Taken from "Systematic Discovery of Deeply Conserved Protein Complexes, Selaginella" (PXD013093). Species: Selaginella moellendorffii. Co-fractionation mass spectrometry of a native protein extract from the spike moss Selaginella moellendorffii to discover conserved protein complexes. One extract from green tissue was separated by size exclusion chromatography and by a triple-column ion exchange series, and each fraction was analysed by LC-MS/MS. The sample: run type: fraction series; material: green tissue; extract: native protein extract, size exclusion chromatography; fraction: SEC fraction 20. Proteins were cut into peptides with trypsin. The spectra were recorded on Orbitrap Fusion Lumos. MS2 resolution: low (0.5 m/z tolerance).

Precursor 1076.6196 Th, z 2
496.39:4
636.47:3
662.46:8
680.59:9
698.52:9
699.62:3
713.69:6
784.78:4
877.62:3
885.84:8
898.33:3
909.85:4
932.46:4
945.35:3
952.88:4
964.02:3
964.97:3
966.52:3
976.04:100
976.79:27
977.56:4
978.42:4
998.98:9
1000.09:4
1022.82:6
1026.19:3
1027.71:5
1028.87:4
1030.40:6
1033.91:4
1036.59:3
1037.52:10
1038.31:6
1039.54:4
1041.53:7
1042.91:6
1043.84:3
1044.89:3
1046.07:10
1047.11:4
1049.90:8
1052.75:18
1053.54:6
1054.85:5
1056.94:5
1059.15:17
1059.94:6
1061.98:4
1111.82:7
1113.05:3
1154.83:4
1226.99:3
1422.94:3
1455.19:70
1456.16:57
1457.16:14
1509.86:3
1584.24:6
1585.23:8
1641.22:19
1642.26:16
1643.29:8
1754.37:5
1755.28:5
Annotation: 680.59 b7-H2O+ | 698.52 b7+ | 699.62 b7+ isotope | 713.69 y6+ | 784.78 y7+ | 885.84 y8+ | 976.04 y18++ | 998.98 y9+ | 1000.09 y9+ isotope | 1154.83 b11+ | 1226.99 y11+ | 1455.19 y13+ | 1456.16 y13+ isotope | 1584.24 y14+ | 1641.22 y15+ | 1642.26 y15+ isotope | 1754.37 y16+ | 1755.28 y16+ isotope
Rank 1: TTPVLGEPMDILTALQLVLK
Reliability: 99%
PTMs: none | Calculated mass: 2151.2225 Da | Precursor error: +1.0 ppm | Cleavages seen: 10 of 19 | Precursor neutral mass: 2151.225 Da | Stretches of unproven order: P3-V4, P8-M9, D10-I11, L15-K20